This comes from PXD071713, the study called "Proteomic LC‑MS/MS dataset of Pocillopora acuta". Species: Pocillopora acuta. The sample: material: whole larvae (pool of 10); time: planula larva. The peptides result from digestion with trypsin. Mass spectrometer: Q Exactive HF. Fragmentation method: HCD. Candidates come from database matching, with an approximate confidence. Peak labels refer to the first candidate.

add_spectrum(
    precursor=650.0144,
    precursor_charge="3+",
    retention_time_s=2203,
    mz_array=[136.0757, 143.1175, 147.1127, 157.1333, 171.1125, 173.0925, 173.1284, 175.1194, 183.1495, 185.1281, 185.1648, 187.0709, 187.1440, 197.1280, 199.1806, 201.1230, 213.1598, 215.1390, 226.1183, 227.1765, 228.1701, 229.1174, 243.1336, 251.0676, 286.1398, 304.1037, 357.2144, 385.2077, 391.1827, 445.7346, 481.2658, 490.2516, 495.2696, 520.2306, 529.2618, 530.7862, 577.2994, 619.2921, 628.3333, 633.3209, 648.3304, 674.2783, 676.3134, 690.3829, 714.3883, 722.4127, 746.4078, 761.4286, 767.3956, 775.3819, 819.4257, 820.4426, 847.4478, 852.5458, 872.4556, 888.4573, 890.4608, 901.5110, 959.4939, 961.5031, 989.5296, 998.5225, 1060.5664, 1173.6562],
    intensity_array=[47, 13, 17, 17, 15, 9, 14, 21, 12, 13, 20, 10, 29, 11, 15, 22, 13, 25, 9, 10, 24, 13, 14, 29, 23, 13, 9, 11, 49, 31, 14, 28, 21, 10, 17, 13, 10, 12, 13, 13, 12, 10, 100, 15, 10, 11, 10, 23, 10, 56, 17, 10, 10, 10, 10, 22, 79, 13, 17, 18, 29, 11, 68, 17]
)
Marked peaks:
  391.1827 y3
  490.2516 y4
  619.2921 y5
  676.3134 y6
  775.3819 y7
  888.4573 y8
  959.4939 y9
  577.2994 b5
  690.3829 b6
  819.4257 b7
  890.4608 b8
  445.7346 b8^2
  989.5296 b9
  495.2696 b9^2
  1060.5664 b10
  530.7862 b10^2
  1173.6562 b11
  872.4556 b8-18
  143.1175 int(AV-28)
  157.1333 int(AI-28)
  171.1125 int(AV)
  185.1281 int(AI)
  185.1648 int(IV-28)
  187.0709 int(GE)
  201.1230 int(VE-28)
  213.1598 int(IV)
  215.1390 int(EI-28)
  228.1701 int(KV)
  229.1174 int(VE)
  243.1336 int(EI)
  286.1398 int(VGE)
  357.2144 int(KVE)
  385.2077 int(VGEV)
  136.0757 Imm-Y
Peptide: YGKVEIEAVAIVGEVKDE
Confidence: 99%
PTMs: none
Elemental formula: C87H142N20O30
Monoisotopic mass: 1947.0201 Da
Error: +0.7 ppm
Backbone bonds with an ion: 11 of 17
Protein: Uncharacterized protein (PMEA_00003681, A0AAU9WDB1)
Position in protein: 122-139
Precursor neutral mass: 1947.021 Da
Residues the ladder does not order: Y1-E5, K16-E18